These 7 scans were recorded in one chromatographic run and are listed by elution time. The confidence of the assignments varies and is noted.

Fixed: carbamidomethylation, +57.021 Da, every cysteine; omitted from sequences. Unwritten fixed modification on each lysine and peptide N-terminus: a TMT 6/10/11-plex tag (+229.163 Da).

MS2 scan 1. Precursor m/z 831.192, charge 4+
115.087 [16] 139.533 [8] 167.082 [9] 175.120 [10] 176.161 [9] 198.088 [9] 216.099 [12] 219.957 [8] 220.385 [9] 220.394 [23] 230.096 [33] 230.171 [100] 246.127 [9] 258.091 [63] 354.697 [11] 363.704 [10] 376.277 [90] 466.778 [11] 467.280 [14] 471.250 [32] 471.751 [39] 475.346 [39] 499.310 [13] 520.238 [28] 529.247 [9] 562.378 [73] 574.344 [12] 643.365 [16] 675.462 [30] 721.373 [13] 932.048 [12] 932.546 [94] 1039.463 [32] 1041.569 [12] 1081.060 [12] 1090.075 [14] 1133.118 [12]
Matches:
* SLSGS(+79.97)TNTVSSEGVTKDSIPCLSVK as its M+1 isotope - about even
* SLS(+79.97)GSTNTVSSEGVTKDSIPCLSVK as its M+1 isotope - less likely
* SLSGST(+79.97)NTVSSEGVTKDSIPCLSVK as its M+1 isotope - less likely
* S(+79.97)LSGSTNTVSSEGVTKDSIPCLSVK as its M+1 isotope - less likely
Too few site-determining ions to place the modification firmly.
Observed mass: 3320.739 Da (M+1 peak)
Peak annotations (top candidate): 376.277 is y1 +K; 475.346 is y2 +V; 562.378 is y3 +S; 675.462 is y4 +L; 932.546 is y6 +PC; 466.778 is y6²⁺; 574.344 is b4; 499.310 is b3-H2O; 643.365 is b5-H3PO4; 1039.463 is b8-H2O; 198.088 is internal TN-H2O; 216.099 is internal TN; 230.096 is internal PC-CO; 258.091 is internal PC; 230.171 is whole tag; 467.280 is y6²⁺ 13C

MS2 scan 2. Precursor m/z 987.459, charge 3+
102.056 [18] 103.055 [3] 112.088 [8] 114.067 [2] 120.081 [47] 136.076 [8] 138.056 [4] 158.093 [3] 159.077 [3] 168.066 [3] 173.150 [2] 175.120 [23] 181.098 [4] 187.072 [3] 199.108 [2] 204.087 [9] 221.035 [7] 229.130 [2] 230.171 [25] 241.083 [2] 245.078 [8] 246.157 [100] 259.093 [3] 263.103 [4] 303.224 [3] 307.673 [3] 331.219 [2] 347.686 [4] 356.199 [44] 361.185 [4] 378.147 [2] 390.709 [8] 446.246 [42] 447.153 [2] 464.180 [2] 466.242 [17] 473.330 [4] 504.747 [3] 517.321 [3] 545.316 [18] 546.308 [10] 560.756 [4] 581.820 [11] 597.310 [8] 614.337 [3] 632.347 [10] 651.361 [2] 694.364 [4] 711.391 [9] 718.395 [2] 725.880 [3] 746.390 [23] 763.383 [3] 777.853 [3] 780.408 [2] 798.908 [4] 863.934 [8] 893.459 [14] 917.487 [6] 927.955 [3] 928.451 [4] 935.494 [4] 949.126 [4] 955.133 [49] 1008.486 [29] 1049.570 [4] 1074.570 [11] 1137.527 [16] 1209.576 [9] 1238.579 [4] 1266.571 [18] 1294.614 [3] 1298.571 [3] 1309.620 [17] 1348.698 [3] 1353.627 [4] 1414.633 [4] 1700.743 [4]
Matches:
* TDVSNFDEEFTGEAPTLS(+79.97)PPRDAR - almost certain
Modifications: phosphorylation on S18; Observed mass: 2959.355 Da
Peak annotations: 175.120 is y1 +R; 246.157 is y2 +A; 361.185 is y3 +D; 181.098 is y3²⁺; 614.337 is y5 +PR; 307.673 is y5²⁺; 711.391 is y6 +P; 356.199 is y6²⁺; 331.219 is b1 +T; 446.246 is b2 +D; 545.316 is b3 +V; 632.347 is b4 +S; 746.390 is b5 +N; 893.459 is b6 +F; 1008.486 is b7 +D; 1137.527 is b8 +E; 1266.571 is b9 +E; 1700.743 is b13; 158.093 is y1-NH3; 229.130 is y2-NH3; 597.310 is y5-NH3; 694.364 is y6-NH3; 347.686 is y6-NH3²⁺; 780.408 is y7-H3PO4; 390.709 is y7-H3PO4²⁺; 546.308 is y10-H3PO4²⁺; 581.820 is y11-H3PO4²⁺; 1348.698 is y13-H3PO4; 798.908 is y15-H3PO4²⁺; 927.955 is y17-H3PO4²⁺; 303.224 is a1; 517.321 is a3; 718.395 is a5; 1238.579 is a9; 159.077 is internal TG; 187.072 is internal GE; 199.108 is internal PT; 241.083 is internal EE-H2O; 245.078 is internal DE; 259.093 is internal EE; 263.103 is internal FD; 464.180 is internal SNFD; 466.242 is internal PPRD; 102.056 is immonium E; 112.088 is immonium R-NH3; 120.081 is immonium F; 230.171 is whole tag; 928.451 is y17-H3PO4²⁺ 13C

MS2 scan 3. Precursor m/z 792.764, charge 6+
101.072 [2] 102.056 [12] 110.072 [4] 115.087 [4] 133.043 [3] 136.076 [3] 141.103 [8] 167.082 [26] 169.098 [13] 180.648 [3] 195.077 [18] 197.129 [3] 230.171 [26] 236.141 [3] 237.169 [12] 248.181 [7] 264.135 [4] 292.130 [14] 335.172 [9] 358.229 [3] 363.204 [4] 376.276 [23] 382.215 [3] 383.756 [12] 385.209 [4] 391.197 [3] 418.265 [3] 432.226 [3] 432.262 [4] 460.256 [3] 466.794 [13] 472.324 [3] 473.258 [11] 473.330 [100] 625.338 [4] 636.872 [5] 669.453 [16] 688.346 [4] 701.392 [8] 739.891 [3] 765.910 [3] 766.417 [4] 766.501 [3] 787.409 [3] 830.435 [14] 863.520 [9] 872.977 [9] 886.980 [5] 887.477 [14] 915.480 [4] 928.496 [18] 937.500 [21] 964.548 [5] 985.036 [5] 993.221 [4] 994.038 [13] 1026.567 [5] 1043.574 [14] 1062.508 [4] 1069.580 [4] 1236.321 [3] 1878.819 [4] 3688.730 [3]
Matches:
* QDQSVQKEEELTLVVVPRPEGVGTESSTAPAPS(+79.97)PPVPK as its M+1 isotope - highly likely
Modifications: phosphorylation on S33; Observed mass: 4750.540 Da (M+1 peak)
Peak annotations: 376.276 is y1 +K; 473.330 is y2 +P; 237.169 is y2²⁺; 669.453 is y4 +PV; 766.501 is y5 +P; 383.756 is y5²⁺; 358.229 is b1 +Q; 473.258 is b2 +D; 688.346 is b4 +QS; 787.409 is b5 +V; 915.480 is b6 +Q; 636.872 is b7²⁺ +K; 701.392 is b8²⁺ +E; 765.910 is b9²⁺ +E; 830.435 is b10²⁺ +E; 886.980 is b11²⁺ +L; 937.500 is b12²⁺ +T; 994.038 is b13²⁺ +L; 1043.574 is b14²⁺ +V; 1026.567 is b24³⁺; 1069.580 is b25³⁺ +E; 418.265 is y6-H3PO4²⁺; 466.794 is y7-H3PO4²⁺; 928.496 is b12-H2O²⁺; 985.036 is b13-H2O²⁺; 887.477 is a6; 141.103 is internal AP-CO; 169.098 is internal AP; 197.129 is internal VP; 101.072 is immonium Q; 102.056 is immonium E; 230.171 is whole tag; 766.417 is b9²⁺ 13C

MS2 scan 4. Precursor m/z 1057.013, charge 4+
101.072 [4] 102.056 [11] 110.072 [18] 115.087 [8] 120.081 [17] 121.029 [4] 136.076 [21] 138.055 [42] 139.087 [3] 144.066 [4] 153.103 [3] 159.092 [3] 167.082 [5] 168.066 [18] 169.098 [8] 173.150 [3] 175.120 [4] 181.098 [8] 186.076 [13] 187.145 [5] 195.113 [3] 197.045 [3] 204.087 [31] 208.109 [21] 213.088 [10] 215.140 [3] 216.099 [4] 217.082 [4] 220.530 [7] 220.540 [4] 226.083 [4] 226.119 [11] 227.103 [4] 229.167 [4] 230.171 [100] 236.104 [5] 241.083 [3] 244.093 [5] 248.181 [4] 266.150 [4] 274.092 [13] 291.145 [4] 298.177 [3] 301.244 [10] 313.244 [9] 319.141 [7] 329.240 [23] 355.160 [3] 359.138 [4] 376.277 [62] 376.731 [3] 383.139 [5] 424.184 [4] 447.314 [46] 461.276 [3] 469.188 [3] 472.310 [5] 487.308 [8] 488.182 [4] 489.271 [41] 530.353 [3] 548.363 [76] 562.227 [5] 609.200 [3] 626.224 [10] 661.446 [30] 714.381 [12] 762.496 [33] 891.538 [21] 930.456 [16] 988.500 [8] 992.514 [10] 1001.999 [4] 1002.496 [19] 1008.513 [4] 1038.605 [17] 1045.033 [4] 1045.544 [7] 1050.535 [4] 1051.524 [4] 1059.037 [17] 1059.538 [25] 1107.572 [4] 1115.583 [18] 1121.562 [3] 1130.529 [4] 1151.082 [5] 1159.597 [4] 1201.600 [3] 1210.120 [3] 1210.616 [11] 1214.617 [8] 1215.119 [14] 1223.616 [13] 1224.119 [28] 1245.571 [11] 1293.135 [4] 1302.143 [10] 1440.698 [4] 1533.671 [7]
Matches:
* VCPQTDAEN(+0.98)ATDNKLIS(+79.97)ESSPM(+15.99)NEFETLTAK - highly likely
Modifications: deamidation on N9, phosphorylation on S17 and oxidation on M22; Observed mass: 4224.023 Da
Peak annotations: 376.277 is y1 +K; 447.314 is y2 +A; 548.363 is y3 +T; 661.446 is y4 +L; 762.496 is y5 +T; 891.538 is y6 +E; 1038.605 is y7 +F; 329.240 is b1 +V; 489.271 is b2 +C; 714.381 is b4 +PQ; 930.456 is b6 +TD; 1130.529 is b8 +AE; 1245.571 is b9 +N(+0.98); 1002.496 is b14²⁺; 1059.037 is b15²⁺ +L; 1115.583 is b16²⁺ +I; 530.353 is y3-H2O; 1214.617 is b18-H3PO4²⁺; 301.244 is a1; 461.276 is a2; 187.145 is internal TL-CO; 215.140 is internal TL; 216.099 is internal NE-CO; 217.082 is internal TD; 226.083 is internal NE-H2O; 226.119 is internal PQ; 244.093 is internal NE; 359.138 is internal PM(+15.99)N; 472.310 is internal NK; 488.182 is internal PM(+15.99)NE; 101.072 is immonium Q; 102.056 is immonium E; 120.081 is immonium F; 230.171 is whole tag; 1059.538 is b15²⁺ 13C; 1215.119 is b18-H3PO4²⁺ 13C

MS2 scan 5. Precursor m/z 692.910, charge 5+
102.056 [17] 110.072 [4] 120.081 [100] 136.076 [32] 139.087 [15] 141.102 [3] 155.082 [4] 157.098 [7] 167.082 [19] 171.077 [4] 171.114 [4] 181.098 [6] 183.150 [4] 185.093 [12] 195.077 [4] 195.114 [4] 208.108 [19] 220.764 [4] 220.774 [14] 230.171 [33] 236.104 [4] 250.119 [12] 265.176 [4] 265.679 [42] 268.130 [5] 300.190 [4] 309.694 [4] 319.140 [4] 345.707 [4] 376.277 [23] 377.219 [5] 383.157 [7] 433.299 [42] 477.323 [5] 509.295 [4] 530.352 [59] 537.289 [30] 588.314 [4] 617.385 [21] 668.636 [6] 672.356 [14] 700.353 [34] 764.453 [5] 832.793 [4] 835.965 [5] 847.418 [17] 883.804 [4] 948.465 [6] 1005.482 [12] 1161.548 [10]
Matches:
* GYSYFTGSS(+79.97)PPLS(+79.97)PSTPSES(+79.97)PTFSPGK - less likely
* GYSYFTGSS(+79.97)PPLS(+79.97)PST(+79.97)PSESPTFSPGK - less likely
* GYSYFTGS(+79.97)SPPLS(+79.97)PSTPSES(+79.97)PTFSPGK - less likely
* GYSYFTGSS(+79.97)PPLS(+79.97)PS(+79.97)TPSESPTFSPGK - less likely
Too few site-determining ions to place the modification firmly.
Observed mass: 3459.514 Da
Peak annotations (top candidate): 376.277 is y1 +K; 433.299 is y2 +G; 530.352 is y3 +P; 265.679 is y3²⁺; 617.385 is y4 +S; 764.453 is y5 +F; 537.289 is b3 +GYS; 700.353 is b4 +Y; 847.418 is b5 +F; 948.465 is b6 +T; 1005.482 is b7 +G; 300.190 is y4-H2O²⁺; 1161.548 is b9-H3PO4; 509.295 is a3; 672.356 is a4; 155.082 is internal PG; 157.098 is internal PS-CO; 167.082 is internal PS-H2O; 185.093 is internal PS; 195.114 is internal PP; 102.056 is immonium E; 120.081 is immonium F; 136.076 is immonium Y; 230.171 is whole tag

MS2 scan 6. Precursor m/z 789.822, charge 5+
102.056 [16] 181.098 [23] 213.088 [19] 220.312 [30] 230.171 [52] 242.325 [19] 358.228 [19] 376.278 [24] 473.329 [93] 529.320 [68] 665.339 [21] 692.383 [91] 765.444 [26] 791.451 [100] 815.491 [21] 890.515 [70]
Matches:
* LADYVVPGCQTVLSPTASEPDTTLTKTS(+79.97)PK as its M+1 isotope - less likely
* LADYVVPGCQTVLS(+79.97)PTASEPDTTLTKTSPK as its M+1 isotope - less likely
Too few site-determining ions to place the modification firmly.
Observed mass: 3944.074 Da (M+1 peak)
Peak annotations (top candidate): 376.278 is y1 +K; 473.329 is y2 +P; 529.320 is b3 +LAD; 692.383 is b4 +Y; 791.451 is b5 +V; 890.515 is b6 +V; 213.088 is internal PD; 102.056 is immonium E; 230.171 is whole tag

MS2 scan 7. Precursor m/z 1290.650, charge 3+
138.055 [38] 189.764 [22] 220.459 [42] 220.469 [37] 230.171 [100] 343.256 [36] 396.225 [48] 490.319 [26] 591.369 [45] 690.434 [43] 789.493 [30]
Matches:
* LQSTEFS(+79.97)PSGSEAGSPGLQIYPYEMLVVTNK as its M+2 isotope - less likely
* LQSTEFSPSGSEAGS(+79.97)PGLQIYPYEMLVVTNK as its M+2 isotope - less likely
* LQSTEFSPSGSEAGSPGLQIYPY(+79.97)EMLVVTNK as its M+2 isotope - less likely
* LQS(+79.97)TEFSPSGSEAGSPGLQIYPYEMLVVTNK as its M+2 isotope - less likely
Too few site-determining ions to place the modification firmly.
Observed mass: 3868.928 Da (M+2 peak)
Peak annotations (top candidate): 490.319 is y2 +NK; 591.369 is y3 +T; 690.434 is y4 +V; 789.493 is y5 +V; 343.256 is b1 +L; 396.225 is internal PGLQ; 230.171 is whole tag

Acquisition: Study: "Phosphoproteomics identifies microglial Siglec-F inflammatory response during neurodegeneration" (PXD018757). Sample species: Mus musculus. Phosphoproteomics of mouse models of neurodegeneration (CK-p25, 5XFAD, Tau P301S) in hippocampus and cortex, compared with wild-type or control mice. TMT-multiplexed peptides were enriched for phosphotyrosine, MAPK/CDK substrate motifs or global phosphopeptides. Conditions of this sample: method: TMT labelled, phosphopeptide enrichment, LC-MS/MS. The proteins were cleaved with trypsin. Frag. method: HCD.